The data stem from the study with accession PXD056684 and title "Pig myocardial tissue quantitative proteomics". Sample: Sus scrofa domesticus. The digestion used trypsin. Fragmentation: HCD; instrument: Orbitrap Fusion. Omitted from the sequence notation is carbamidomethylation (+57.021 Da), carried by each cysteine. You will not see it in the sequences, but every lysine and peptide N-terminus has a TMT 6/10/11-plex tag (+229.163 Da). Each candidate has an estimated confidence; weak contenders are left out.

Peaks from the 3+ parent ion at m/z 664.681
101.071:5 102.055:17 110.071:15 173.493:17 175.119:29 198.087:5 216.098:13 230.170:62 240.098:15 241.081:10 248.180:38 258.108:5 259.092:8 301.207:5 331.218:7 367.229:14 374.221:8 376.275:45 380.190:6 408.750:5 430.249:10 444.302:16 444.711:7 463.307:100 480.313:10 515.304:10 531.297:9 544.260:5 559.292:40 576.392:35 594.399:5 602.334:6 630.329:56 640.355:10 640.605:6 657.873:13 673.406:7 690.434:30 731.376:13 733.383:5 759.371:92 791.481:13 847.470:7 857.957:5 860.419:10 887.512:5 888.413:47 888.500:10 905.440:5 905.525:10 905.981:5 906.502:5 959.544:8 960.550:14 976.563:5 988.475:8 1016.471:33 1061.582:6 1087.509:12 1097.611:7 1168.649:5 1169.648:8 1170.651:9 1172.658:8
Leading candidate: AEEAEEQANTNLSK (confidence 0.99)
Molecular formula: C77[13C]8H140N20[15N]2O32 | Calculated monoisotopic mass: 1991.0213 Da | Share of listed intensity explained: 70% | Cleavages seen: 13 of 13 | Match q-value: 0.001 | Peptide ends: one end was not made by the enzyme
Fragment ions:
- Imm-Q, 101.071
- Imm-E, 102.055
- internal NT-H2O, 198.087
- internal NT, 216.098
- cleaved tag, 230.170
- internal EQ-H2O, 240.098
- internal EE-H2O, 241.081
- internal EQ, 258.108
- internal EE, 259.092
- b1, 301.207
- y1, 376.275
- b2, 430.249
- y2, 463.307
- a3, 531.297
- b3, 559.292
- y3, 576.392
- a4, 602.334
- b4, 630.329
- y4-NH3, 673.406
- y4, 690.434
- a5, 731.376
- b5, 759.371
- y5, 791.481
- a6, 860.419
- y6-H2O, 887.512
- b6, 888.413
- y6-NH3, 888.500
- y6, 905.525
- y7, 976.563
- a7, 988.475
- b7, 1016.471
- b8, 1087.509